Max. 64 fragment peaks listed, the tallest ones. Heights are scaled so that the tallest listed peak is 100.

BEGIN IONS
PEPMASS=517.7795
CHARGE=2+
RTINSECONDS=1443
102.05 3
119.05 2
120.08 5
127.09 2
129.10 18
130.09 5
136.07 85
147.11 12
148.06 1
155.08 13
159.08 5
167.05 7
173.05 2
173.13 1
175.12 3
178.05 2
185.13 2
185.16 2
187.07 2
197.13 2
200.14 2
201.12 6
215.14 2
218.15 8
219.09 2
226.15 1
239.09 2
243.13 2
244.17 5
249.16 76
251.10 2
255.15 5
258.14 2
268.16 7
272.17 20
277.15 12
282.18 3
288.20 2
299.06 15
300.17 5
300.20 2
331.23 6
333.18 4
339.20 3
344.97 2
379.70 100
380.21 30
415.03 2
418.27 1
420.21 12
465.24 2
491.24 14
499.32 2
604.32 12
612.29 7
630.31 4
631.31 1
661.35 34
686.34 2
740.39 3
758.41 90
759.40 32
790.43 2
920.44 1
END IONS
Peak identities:
147.11 → y_1
333.18 → y_3
420.21 → y_4
491.24 → y_5
604.32 → y_6
661.35 → y_7
758.41 → y_8
379.70 → y_8^2
277.15 → b_2
759.40 → b_8
129.10 → y_1-H2O
130.09 → y_1-NH3
258.14 → y_2-H2O
740.39 → y_8-H2O
249.16 → a_2
127.09 → PG-CO internal
155.08 → PG internal
159.08 → AS internal
185.13 → LA internal
187.07 → GE internal
268.16 → LPG internal
339.20 → PGLA internal
102.05 → immonium E
136.07 → immonium Y
Candidate: YLPGLASGEK (confidence 0.99)
Modifications: none | Elemental formula: C47H75N11O15 | Calculated mass: 1033.5444 Da | Taxon: Bacillus subtilis | Order taken from the database: Y1-L2

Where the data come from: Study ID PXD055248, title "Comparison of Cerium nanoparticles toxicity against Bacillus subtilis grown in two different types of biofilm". Material from Bacillus subtilis was analysed. The study compares the proteome of Bacillus subtilis grown in two biofilm modes, pellicle biofilm and swarming, and the bacterial response to cerium oxide and SiO2 nanoparticles at high and low concentrations in each mode. Shotgun proteomics was used to find differences linked to growth mode, such as sporulation, and to nanoparticle exposure, such as iron homeostasis. Sample conditions: strain: NCIB3610. The protease used was trypsin. The instrument in this experiment was Q Exactive.